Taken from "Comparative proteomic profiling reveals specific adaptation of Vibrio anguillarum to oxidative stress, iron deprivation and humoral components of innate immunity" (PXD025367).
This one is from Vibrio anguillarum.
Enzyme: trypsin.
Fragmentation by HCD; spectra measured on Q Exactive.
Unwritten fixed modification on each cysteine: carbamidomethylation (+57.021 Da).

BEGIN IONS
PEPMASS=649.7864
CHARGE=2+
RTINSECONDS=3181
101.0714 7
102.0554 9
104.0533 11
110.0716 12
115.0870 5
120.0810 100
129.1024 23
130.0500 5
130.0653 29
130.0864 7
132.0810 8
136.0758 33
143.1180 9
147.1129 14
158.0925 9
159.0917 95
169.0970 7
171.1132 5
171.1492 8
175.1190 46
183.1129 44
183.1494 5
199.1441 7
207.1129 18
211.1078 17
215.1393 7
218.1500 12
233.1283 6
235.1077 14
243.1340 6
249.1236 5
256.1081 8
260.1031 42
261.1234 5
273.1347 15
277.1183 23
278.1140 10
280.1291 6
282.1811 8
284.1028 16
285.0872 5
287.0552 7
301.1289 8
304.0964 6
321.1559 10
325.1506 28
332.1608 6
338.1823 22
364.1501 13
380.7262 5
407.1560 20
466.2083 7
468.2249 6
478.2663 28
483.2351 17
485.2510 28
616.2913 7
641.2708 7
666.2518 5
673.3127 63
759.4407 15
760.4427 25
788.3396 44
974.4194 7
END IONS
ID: [Gln->pyro-Glu]-QVNWDGMFYR
Reliability: 0.99
Modifications: cyclisation to pyroglutamate on the N-terminus
Error: +2.5 ppm
Intensity explained: 56%
Backbone bonds with an ion: 8 of 9
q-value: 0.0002
Organism: Vibrio anguillarum
Precursor neutral mass: 1297.558 Da
Peak annotations: {"y1": 175.1190, "y2": 338.1823, "y3": 485.2510, "y4": 616.2913, "y5": 673.3127, "y6": 788.3396, "y7": 974.4194, "b2": 211.1078, "b3": 325.1506, "y1-NH3": 158.0925, "y2-NH3": 321.1559, "y3-NH3": 468.2249, "b6-NH3": 666.2518, "a2": 183.1129, "parent-NH3++": 641.2708, "int(NW-CO)": 273.1347, "int(NW)": 301.1289, "int(DGM)": 304.0964, "Imm-Q": 101.0714, "Imm-M": 104.0533, "Imm-F": 120.0810, "Imm-Y": 136.0758, "Imm-W": 159.0917}